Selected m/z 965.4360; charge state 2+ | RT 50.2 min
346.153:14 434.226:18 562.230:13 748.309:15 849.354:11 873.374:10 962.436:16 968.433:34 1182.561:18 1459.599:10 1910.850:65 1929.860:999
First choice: GKC(cam)DTWTINSFADGETK
P(correct): 0.90
Mods: carbamidomethylation on C3; Share of listed intensity explained: 93%; Bond coverage: 6 of 16; Measured neutral mass: 1928.857 Da; Order not fixed by the main ion series: G1-C3, D4-T5, N9-D13, G14-K17
Peak annotations: 434.226 y_4, 968.433 y_9, 1182.561 y_11, 346.153 b_3, 562.230 b_5, 748.309 b_6, 849.354 b_7, 962.436 b_8, 1929.860 prec

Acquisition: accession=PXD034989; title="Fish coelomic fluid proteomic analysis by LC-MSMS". Protease for the digest: trypsin. For these measurements the instrument was timsTOF Pro.